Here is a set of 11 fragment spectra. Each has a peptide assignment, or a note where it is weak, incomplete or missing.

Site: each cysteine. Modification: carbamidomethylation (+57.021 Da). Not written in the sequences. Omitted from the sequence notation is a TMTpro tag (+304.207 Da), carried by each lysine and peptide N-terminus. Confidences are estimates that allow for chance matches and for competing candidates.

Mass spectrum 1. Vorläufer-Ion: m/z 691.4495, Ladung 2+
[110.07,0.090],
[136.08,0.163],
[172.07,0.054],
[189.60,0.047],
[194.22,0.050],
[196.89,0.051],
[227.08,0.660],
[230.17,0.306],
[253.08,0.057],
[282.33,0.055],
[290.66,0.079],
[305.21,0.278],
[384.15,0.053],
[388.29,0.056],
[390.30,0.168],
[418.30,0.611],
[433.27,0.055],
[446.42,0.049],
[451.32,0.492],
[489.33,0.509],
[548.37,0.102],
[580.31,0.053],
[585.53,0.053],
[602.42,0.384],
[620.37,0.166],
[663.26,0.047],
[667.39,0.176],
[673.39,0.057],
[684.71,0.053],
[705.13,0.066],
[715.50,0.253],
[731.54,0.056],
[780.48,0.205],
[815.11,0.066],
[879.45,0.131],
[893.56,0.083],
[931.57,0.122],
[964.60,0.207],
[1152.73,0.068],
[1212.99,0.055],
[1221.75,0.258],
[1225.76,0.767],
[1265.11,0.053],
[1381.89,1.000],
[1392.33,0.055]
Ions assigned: 451.32 -> y1 +K, 667.39 -> y3 +TD, 780.48 -> y4 +I, 893.56 -> y5 +I, 964.60 -> y6 +A, 418.30 -> b1 +L, 489.33 -> b2 +A, 602.42 -> b3 +I, 715.50 -> b4 +I, 931.57 -> b6 +TD, 390.30 -> a1, 1381.89 -> prec, 305.21 -> whole tag
Rank 1: LAIITDK
Certainty: 0.70
Alternatives: none

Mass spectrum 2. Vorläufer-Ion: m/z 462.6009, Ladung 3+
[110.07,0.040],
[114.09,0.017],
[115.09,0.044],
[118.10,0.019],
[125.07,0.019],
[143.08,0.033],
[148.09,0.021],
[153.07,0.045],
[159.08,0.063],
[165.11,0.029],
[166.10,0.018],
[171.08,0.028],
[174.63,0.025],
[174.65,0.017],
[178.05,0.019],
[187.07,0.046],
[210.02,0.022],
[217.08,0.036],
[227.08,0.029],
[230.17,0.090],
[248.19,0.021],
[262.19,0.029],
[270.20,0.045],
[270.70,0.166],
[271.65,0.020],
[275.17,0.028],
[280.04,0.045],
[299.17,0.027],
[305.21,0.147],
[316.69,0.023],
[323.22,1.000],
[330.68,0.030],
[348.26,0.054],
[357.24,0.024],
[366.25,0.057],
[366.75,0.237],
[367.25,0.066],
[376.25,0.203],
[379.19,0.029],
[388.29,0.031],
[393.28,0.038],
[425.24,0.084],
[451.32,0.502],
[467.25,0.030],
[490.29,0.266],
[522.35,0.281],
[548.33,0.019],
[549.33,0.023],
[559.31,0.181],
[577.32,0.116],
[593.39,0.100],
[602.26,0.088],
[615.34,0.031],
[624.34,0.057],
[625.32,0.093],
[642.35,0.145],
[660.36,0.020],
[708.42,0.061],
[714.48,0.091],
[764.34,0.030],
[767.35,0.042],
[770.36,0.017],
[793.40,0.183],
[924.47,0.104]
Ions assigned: 451.32 -> y1 +K, 522.35 -> y2 +A, 593.39 -> y3 +A, 708.42 -> y4 +D, 376.25 -> b1 +A, 490.29 -> b2 +N, 577.32 -> b3 +S, 793.40 -> b5 +TD, 559.31 -> b3-H2O, 660.36 -> b4-H2O, 348.26 -> a1, 549.33 -> a3, 305.21 -> whole tag
Rank 1: ANSTDAAK
Certainty: 0.99
Alternatives: none
Residues the ladder does not order: none

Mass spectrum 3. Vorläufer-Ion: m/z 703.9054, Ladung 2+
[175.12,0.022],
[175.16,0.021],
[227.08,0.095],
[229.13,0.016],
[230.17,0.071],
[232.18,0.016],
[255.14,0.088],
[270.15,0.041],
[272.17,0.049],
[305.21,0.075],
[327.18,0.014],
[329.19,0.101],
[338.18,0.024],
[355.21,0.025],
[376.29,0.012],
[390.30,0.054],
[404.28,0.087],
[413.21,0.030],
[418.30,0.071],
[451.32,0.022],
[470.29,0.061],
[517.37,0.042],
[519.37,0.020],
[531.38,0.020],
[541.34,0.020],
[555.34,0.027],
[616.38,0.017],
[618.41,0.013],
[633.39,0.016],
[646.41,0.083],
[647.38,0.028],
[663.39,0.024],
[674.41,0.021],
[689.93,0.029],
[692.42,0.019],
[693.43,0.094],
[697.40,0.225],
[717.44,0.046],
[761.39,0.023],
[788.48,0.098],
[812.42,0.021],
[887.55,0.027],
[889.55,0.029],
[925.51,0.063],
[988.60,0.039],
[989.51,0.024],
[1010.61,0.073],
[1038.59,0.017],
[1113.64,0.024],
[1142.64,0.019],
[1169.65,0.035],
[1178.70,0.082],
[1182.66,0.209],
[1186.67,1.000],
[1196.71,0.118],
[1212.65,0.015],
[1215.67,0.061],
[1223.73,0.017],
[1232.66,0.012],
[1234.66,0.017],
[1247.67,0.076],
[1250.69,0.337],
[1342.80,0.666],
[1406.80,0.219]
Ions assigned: 175.12 -> y1 +R, 272.17 -> y2 +P, 761.39 -> y7, 989.51 -> y9 +LD, 418.30 -> b1 +L, 531.38 -> b2 +L, 646.41 -> b3 +D, 717.44 -> b4 +A, 788.48 -> b5 +A, 887.55 -> b6 +V, 988.60 -> b7 +T, 255.14 -> y2-NH3, 355.21 -> y3-CH4SO, 697.40 -> y7-CH4SO, 812.42 -> y8-CH4SO, 925.51 -> y9-CH4SO, 390.30 -> a1, 618.41 -> a3, 1406.80 -> prec, 305.21 -> whole tag
Rank 1: LLDAAVTM[Oxidation]PR
Certainty: 0.90
Alternatives: none
Residues the ladder does not order: none

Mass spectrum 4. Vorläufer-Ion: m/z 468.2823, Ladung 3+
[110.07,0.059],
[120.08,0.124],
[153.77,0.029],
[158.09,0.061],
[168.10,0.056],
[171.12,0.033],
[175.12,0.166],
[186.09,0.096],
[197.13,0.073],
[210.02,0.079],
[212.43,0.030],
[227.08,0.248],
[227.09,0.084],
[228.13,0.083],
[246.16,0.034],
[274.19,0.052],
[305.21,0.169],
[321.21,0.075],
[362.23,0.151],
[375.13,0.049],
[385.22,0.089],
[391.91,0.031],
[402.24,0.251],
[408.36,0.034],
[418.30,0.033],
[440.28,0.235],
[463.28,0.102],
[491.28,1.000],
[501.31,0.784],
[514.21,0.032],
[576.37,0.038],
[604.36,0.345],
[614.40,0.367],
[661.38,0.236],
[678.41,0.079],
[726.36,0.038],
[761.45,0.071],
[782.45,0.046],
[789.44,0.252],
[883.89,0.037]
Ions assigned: 175.12 -> y1 +R, 274.19 -> y2 +V, 402.24 -> y3 +Q, 501.31 -> y4 +V, 614.40 -> y5 +I, 362.23 -> b1 +G, 491.28 -> b2 +E, 604.36 -> b3 +L, 661.38 -> b4 +G, 789.44 -> b5 +Q, 158.09 -> y1-NH3, 385.22 -> y3-NH3, 782.45 -> y7-NH3, 463.28 -> a2, 576.37 -> a3, 761.45 -> a5, 186.09 -> GQ internal, 228.13 -> VQ internal, 305.21 -> whole tag
Rank 1: GELGQIVQVR
Certainty: 0.99
Alternatives: none
Residues the ladder does not order: none

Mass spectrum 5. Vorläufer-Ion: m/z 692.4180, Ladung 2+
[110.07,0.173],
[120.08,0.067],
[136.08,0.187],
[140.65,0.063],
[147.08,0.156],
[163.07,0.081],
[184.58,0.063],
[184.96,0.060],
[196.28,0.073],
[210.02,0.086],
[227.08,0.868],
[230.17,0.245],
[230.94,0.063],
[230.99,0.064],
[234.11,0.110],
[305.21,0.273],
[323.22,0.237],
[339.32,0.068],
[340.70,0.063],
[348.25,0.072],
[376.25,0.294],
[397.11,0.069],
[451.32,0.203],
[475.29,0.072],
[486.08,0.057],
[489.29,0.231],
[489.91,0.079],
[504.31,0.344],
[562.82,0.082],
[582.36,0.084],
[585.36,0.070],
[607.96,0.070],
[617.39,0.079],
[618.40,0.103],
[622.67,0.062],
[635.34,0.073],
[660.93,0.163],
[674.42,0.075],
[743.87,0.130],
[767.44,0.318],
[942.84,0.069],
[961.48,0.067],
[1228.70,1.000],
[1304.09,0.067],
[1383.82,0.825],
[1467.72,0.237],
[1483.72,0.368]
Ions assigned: 451.32 -> y1 +K, 582.36 -> y2 +M, 767.44 -> y4 +GQ, 376.25 -> b1 +A, 504.31 -> b2 +Q, 617.39 -> b3 +I, 674.42 -> b4 +G, 348.25 -> a1, 1383.82 -> prec, 305.21 -> whole tag
Rank 1: AQIGQMK
Certainty: 0.85
Alternatives: none
Residues the ladder does not order: none

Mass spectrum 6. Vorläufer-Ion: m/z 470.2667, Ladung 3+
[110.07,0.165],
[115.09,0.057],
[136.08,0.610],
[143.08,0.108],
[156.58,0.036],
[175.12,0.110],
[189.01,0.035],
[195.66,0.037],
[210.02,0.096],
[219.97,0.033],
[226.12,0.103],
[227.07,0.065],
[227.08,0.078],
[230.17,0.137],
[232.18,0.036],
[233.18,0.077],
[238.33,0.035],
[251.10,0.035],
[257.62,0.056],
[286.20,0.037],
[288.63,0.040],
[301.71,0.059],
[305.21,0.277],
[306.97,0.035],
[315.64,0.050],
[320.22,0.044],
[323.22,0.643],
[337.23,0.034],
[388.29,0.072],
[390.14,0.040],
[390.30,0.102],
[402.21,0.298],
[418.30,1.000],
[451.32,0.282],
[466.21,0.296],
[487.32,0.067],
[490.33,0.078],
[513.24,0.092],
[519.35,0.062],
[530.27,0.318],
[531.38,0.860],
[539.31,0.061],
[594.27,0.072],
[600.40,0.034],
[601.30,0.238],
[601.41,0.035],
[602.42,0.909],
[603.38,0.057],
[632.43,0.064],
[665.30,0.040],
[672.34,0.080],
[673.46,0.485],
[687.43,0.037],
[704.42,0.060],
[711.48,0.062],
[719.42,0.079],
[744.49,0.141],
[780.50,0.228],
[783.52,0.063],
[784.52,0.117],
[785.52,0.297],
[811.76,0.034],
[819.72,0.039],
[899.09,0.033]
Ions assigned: 175.12 -> y1 +R, 466.21 -> y4 +GSM[Oxidation], 594.27 -> y5 +Q, 665.30 -> y6 +A, 418.30 -> b1 +L, 531.38 -> b2 +L, 602.42 -> b3 +A, 673.46 -> b4 +A, 744.49 -> b5 +A, 402.21 -> y4-CH4SO, 530.27 -> y5-CH4SO, 288.63 -> y5-H2O^2, 601.30 -> y6-CH4SO, 672.34 -> y7-CH4SO, 390.30 -> a1, 115.09 -> AA-CO internal, 143.08 -> AA internal, 305.21 -> whole tag
Rank 1: LLAAAAQGSM[Oxidation]R
Certainty: 0.95
Alternatives: none
Residues the ladder does not order: G8-M10

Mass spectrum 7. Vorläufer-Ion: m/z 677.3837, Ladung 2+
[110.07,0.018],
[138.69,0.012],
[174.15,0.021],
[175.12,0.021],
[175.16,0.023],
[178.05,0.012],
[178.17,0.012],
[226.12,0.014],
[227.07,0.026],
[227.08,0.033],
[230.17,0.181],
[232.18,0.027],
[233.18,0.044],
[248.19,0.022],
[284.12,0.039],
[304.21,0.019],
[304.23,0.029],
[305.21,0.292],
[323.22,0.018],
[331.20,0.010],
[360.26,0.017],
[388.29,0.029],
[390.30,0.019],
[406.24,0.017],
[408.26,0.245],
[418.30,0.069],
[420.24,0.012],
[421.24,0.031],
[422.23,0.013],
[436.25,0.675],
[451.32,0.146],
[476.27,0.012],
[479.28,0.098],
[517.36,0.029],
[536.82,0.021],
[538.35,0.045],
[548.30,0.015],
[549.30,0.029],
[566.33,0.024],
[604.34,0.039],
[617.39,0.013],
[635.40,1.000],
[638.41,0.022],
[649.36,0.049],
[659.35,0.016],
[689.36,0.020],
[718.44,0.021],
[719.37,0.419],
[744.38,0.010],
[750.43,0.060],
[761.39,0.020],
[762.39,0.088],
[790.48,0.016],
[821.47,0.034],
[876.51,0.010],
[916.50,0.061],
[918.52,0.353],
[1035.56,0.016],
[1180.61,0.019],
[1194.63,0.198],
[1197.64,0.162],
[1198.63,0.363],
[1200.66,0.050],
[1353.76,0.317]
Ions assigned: 451.32 -> y1 +K, 538.35 -> y2 +S, 635.40 -> y3 +P, 750.43 -> y4 +D, 821.47 -> y5 +A, 918.52 -> y6 +P, 436.25 -> b1 +M, 604.34 -> b3 +PA, 719.37 -> b4 +D, 617.39 -> y3-H2O, 408.26 -> a1, 1353.76 -> prec, 284.12 -> PAD internal, 305.21 -> whole tag
Rank 1: MPADPSK
Certainty: 0.90
Alternatives: none
Residues the ladder does not order: none

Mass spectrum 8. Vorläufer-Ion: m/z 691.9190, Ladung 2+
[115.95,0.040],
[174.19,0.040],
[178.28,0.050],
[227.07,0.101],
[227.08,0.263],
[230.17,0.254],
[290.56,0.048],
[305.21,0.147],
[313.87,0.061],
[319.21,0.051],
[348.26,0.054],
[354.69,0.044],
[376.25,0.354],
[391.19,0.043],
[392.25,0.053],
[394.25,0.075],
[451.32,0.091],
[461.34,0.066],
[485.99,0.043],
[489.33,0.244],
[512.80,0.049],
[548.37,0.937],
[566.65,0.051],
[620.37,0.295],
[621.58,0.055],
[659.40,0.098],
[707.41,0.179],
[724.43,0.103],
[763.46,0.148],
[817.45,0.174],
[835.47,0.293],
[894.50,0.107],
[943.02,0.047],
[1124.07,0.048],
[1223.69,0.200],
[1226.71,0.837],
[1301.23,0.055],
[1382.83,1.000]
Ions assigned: 451.32 -> y1 +K, 548.37 -> y2 +P, 763.46 -> y4 +SQ, 894.50 -> y5 +M, 376.25 -> b1 +A, 489.33 -> b2 +L, 620.37 -> b3 +M, 707.41 -> b4 +S, 835.47 -> b5 +Q, 659.40 -> y3-NH3, 817.45 -> b5-H2O, 348.26 -> a1, 461.34 -> a2, 1382.83 -> prec, 305.21 -> whole tag
Rank 1: ALMSQPK
Certainty: 0.90
Alternatives: none
Residues the ladder does not order: none

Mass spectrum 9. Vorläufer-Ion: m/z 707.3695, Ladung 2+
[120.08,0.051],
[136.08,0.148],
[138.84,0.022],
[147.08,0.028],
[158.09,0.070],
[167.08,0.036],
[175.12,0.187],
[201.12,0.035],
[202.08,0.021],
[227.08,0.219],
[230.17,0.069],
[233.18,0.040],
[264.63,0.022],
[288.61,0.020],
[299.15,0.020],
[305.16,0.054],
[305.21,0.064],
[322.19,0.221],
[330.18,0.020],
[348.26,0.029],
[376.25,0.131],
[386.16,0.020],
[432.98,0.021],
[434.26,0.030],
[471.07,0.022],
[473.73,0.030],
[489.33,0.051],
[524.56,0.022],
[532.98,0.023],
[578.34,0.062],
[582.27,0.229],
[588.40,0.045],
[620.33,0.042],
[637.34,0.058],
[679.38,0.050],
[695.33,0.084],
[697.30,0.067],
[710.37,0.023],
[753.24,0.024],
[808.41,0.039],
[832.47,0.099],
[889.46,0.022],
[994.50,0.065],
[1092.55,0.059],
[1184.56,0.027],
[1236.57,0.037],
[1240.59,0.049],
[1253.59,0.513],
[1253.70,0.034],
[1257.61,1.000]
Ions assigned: 175.12 -> y1 +R, 322.19 -> y2 +F, 582.27 -> y4 +ME, 697.30 -> y5 +D, 376.25 -> b1 +A, 489.33 -> b2 +I, 588.40 -> b3 +V, 832.47 -> b5 +ED, 1092.55 -> b7 +ME, 158.09 -> y1-NH3, 305.16 -> y2-NH3, 348.26 -> a1, 120.08 -> imm F, 305.21 -> whole tag
Rank 1: AIVEDMEFR
Certainty: 0.95
Alternatives: none
Residues the ladder does not order: M6-E7

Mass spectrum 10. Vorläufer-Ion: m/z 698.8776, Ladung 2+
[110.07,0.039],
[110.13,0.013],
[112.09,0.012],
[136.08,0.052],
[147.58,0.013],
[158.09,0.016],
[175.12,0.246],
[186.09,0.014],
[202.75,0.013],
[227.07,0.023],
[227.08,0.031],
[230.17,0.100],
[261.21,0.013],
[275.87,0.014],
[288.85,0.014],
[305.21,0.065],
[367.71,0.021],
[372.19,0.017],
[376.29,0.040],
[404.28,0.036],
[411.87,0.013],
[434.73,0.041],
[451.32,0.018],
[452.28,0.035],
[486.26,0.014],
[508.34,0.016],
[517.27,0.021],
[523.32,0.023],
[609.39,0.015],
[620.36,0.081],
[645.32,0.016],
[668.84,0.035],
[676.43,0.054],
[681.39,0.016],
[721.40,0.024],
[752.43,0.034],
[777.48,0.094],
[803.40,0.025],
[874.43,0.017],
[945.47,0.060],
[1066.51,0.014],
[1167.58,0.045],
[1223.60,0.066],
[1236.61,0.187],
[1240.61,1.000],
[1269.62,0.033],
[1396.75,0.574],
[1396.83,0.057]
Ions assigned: 175.12 -> y1 +R, 517.27 -> y4 +QVD, 645.32 -> y5 +Q, 803.40 -> y7 +SA, 874.43 -> y8 +A, 945.47 -> y9 +A, 452.28 -> b1 +F, 523.32 -> b2 +A, 681.39 -> b4 +AS, 752.43 -> b5 +A, 158.09 -> y1-NH3, 372.19 -> y3-NH3, 1396.75 -> prec, 112.09 -> imm R-NH3, 305.21 -> whole tag
Rank 1: FAASAQQVDR
Certainty: 0.95
Alternatives: none
Residues the ladder does not order: Q7-D9

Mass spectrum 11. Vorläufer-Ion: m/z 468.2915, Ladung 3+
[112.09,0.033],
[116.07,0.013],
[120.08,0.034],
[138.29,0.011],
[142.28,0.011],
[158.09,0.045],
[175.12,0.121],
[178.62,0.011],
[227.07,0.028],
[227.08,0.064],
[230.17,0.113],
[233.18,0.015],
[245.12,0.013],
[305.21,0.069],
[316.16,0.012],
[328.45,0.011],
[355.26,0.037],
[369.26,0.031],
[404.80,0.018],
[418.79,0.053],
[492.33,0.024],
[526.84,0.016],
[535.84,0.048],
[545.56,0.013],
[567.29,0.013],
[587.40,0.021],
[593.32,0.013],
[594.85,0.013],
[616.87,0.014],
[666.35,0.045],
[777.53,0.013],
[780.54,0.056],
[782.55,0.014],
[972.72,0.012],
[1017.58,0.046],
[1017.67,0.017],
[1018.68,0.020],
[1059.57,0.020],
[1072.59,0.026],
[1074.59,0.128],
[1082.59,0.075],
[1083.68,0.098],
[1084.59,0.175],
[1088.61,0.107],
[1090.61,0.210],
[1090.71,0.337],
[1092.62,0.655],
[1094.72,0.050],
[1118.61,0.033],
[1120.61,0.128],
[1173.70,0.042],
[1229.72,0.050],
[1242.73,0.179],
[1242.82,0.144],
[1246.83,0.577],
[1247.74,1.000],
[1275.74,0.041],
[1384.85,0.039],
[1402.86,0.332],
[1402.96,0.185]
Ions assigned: 175.12 -> y1 +R, 567.29 -> y5, 666.35 -> y6 +V, 369.26 -> b1^2 +K, 418.79 -> b2^2 +V, 492.33 -> b3^2 +F, 535.84 -> b4^2 +S, 158.09 -> y1-NH3, 245.12 -> y2-NH3, 316.16 -> y3-NH3, 526.84 -> b4-H2O^2, 1402.86 -> prec, 112.09 -> imm R-NH3, 120.08 -> imm F, 305.21 -> whole tag
Rank 1: KVFSASR
Certainty: 0.80
Alternatives: none

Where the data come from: The protease used was trypsin. Data were collected on Orbitrap Exploris 480. Multiply charged fragments may be listed at their singly charged m/z, since the data were charge-deconvoluted.